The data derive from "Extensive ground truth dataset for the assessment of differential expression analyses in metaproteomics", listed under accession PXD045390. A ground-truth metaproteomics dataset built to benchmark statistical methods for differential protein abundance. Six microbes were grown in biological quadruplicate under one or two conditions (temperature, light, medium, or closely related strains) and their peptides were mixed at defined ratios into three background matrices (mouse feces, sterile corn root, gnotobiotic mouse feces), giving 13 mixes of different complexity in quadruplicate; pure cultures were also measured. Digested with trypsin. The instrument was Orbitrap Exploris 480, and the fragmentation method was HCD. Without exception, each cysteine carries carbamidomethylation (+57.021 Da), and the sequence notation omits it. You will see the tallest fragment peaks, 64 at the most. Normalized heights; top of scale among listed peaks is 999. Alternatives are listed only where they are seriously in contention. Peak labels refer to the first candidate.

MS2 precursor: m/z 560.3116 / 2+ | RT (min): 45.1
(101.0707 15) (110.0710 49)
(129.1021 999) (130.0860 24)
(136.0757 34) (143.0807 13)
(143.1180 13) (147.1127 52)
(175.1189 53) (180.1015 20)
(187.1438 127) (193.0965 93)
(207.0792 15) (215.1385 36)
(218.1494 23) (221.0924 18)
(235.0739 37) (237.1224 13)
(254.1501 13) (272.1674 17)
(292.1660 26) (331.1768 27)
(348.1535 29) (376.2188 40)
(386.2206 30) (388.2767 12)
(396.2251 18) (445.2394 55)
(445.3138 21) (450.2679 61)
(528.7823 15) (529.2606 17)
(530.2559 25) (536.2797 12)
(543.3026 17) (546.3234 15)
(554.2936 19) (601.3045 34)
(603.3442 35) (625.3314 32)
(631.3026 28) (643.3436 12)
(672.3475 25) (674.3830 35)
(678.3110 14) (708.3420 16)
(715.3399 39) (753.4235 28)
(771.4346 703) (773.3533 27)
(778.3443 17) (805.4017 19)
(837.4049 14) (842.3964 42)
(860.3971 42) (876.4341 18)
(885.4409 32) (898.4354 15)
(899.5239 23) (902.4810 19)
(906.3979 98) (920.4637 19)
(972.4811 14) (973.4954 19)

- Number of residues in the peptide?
  Its length is 12 residues.

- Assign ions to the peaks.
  {"147.1127": "y1", "218.1494": "y2", "376.2188": "y4", "546.3234": "y6", "603.3442": "y7", "674.3830": "y8", "771.4346": "y9", "386.2206": "y9^2+", "899.5239": "y10", "450.2679": "y10^2+", "221.0924": "b2", "129.1021": "y1-18", "130.0860": "y1-17", "753.4235": "y9-18", "331.1768": "b3-18", "885.4409": "b10-17", "193.0965": "a2", "396.2251": "int(PAGGI)", "136.0757": "imm. Y"}

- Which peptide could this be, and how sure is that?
  GYKPAGGISAAK
Probability: 0.99

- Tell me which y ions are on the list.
  y1, y2, y4, y6, y7, y8, y9 and y10.

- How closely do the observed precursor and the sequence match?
  Calculated m/z 560.3115 implies an error of +0.2 ppm.